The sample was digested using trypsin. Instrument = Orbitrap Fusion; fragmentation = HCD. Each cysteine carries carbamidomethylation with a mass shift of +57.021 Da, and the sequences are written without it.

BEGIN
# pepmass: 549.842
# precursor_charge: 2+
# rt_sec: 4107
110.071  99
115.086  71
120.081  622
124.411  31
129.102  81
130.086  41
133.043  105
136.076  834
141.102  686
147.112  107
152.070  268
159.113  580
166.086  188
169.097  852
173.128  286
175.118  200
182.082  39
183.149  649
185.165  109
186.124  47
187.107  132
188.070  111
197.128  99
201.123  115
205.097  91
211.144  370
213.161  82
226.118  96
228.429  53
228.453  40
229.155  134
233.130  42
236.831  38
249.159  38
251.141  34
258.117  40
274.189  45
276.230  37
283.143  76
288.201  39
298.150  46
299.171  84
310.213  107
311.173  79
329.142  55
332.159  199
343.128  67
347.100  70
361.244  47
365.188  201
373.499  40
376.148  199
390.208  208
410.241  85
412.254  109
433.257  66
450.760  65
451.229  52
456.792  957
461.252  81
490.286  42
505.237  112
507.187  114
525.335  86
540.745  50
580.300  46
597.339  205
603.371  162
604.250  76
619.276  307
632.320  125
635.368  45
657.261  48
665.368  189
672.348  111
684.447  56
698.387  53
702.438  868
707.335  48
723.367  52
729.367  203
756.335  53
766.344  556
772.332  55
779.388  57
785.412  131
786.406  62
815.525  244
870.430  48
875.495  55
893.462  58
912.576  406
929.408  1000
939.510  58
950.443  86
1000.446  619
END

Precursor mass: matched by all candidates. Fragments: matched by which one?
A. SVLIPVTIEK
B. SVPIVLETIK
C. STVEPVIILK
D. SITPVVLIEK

Answer: B

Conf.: confident
Peak labels: [(129.102, "y1-H2O"), (130.086, "y1-NH3"), (147.112, "y1"), (159.113, "a2"), (169.097, "b2-H2O"), (187.107, "b2"), (310.213, "int(VPI)"), (361.244, "y3"), (456.792, "y8++"), (490.286, "y4"), (603.371, "y5"), (702.438, "y6"), (815.525, "y7"), (912.576, "y8")]